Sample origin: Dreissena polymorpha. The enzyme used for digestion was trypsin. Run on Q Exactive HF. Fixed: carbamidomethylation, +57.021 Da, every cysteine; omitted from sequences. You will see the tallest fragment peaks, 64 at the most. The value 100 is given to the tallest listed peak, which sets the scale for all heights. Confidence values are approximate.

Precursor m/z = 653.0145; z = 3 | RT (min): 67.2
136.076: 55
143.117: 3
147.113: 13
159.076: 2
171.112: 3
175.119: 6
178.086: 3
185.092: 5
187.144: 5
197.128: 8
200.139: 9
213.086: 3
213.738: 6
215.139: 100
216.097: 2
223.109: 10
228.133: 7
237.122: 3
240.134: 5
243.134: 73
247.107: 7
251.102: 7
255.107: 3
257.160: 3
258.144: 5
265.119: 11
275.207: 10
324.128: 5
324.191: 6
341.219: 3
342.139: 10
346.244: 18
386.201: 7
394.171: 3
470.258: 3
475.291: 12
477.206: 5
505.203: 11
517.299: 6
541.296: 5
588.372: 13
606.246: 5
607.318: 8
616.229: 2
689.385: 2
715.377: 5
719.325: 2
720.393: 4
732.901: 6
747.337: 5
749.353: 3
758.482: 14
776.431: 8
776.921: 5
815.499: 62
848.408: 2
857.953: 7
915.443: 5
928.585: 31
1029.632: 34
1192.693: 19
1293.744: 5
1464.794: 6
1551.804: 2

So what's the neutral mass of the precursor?
(m/z − 1.00728) × 3 = 1956.022 Da.

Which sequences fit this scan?
IEYSGGGTYTLGGLLEAKK
Estimated confidence: 0.99
Other contenders: none in contention

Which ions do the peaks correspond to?
* 147.113 = y1
* 275.207 = y2
* 346.244 = y3
* 475.291 = y4
* 588.372 = y5
* 758.482 = y7
* 815.499 = y8
* 928.585 = y9
* 1029.632 = y10
* 1192.693 = y11
* 1293.744 = y12
* 1464.794 = y15
* 732.901 = y15²⁺
* 776.431 = y16²⁺
* 857.953 = y17²⁺
* 243.134 = b2
* 747.337 = b8-H2O
* 215.139 = a2
* 143.117 = int LG-CO
* 159.076 = int GT
* 171.112 = int LG
* 200.139 = int AK
* 216.097 = int GGT
* 223.109 = int YS-CO
* 228.133 = int LGG
* 237.122 = int TY-CO
* 247.107 = int TY-H2O
* 251.102 = int YS
* 265.119 = int TY
* 341.219 = int LGGL
* 136.076 = imm(Y)

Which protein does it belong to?
Sushi, von Willebrand factor type A, EGF and pentraxin domain-containing protein 1 (DPMN_082738, A0A9D3Y9T2), residues 161 to 179.

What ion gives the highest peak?
Peak m/z 215.139 -> a2: the first 2 residues (IE), charge 1+, minus CO.